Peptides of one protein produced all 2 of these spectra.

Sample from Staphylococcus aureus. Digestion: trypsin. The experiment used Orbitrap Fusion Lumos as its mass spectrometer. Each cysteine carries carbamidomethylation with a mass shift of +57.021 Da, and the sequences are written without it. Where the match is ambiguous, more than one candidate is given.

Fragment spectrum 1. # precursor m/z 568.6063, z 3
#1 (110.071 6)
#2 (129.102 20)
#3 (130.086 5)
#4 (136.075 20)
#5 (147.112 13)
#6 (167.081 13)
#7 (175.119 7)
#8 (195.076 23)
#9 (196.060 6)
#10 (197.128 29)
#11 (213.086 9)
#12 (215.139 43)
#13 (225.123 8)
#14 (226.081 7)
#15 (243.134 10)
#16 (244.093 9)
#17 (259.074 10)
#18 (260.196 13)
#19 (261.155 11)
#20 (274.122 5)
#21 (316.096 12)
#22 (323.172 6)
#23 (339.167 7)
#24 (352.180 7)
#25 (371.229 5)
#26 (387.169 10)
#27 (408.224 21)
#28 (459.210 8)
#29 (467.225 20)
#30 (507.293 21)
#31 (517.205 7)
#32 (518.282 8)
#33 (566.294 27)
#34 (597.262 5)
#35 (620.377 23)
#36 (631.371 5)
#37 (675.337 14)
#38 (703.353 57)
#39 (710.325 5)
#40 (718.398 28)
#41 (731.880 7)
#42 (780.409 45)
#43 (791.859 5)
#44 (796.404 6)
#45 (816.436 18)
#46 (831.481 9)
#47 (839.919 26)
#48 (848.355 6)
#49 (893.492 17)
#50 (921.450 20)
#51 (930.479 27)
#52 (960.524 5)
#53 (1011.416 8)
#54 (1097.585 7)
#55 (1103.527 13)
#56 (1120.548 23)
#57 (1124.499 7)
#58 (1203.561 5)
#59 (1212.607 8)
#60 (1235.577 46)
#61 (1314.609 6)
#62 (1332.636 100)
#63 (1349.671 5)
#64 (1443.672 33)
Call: EIEPDW(kyn)NIHVYER (90%)
Fragment matches:
ion	m/z
imm H	110.071
imm Y	136.075
y1+	175.119
int PD	213.086
a2+	215.139
b2-H2O+	225.123
b2+	243.134
y5++	352.180
y3+	467.225
int PDW(kyn)N	517.205
y4+	566.294
y5+	703.353
y6+	816.436
y7+	930.479
y8-NH3+	1103.527
y8+	1120.548
y9+	1235.577
y10-H2O+	1314.609
y10+	1332.636
y11-H2O+	1443.672

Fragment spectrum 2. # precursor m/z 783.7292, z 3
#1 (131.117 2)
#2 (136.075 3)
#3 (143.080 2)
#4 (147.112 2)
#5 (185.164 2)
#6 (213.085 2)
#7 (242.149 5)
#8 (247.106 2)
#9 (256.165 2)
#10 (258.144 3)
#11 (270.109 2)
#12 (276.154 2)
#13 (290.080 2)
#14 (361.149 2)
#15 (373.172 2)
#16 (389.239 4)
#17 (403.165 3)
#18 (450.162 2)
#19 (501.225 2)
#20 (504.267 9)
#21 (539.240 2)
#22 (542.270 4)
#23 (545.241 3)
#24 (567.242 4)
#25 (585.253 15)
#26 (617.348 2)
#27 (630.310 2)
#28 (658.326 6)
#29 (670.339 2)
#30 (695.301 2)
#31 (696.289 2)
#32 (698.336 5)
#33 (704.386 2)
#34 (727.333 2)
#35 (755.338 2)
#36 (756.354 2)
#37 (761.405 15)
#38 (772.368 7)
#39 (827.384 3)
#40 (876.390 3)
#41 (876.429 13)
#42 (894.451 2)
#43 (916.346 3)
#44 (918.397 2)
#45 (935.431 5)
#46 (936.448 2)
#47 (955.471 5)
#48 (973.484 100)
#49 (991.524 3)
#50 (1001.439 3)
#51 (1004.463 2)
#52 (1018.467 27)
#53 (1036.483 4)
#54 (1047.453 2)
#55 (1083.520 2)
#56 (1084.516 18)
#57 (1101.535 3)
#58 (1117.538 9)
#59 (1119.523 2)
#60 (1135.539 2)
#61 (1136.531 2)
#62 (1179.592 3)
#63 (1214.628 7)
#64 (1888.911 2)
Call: AALCELNYTVLQPDGSIDIEK (99%)
Fragment matches:
ion	m/z
imm Y	136.075
b2+	143.080
y1+	147.112
int PD	213.085
int LQ	242.149
b3+	256.165
y2-H2O+	258.144
int PDG	270.109
y2+	276.154
int CE	290.080
int DGSI	373.172
y3+	389.239
int LCE	403.165
y4+	504.267
y10-H2O++	542.270
b5+	545.241
int PDGSID	585.253
y5+	617.348
b6+	658.326
y6+	704.386
b7-NH3+	755.338
y7+	761.405
b7+	772.368
y8+	876.429
y16-NH3++	894.451
b8-NH3+	918.397
b8+	935.431
y9-H2O+	955.471
y9+	973.484
b9-H2O+	1018.467
b9+	1036.483
y10-H2O+	1083.520
y10-NH3+	1084.516
y10+	1101.535
b10-H2O+	1117.538
b10+	1135.539
y11+	1214.628

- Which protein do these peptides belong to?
  Probable malate:quinone oxidoreductase 2 (mqo2, P65424).

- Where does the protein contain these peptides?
  EIEPDWNIHVYER (27-39), AALCELNYTVLQPDGSIDIEK (59-79).

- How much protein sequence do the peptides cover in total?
  Covered: 34 of 498 residues = 7%.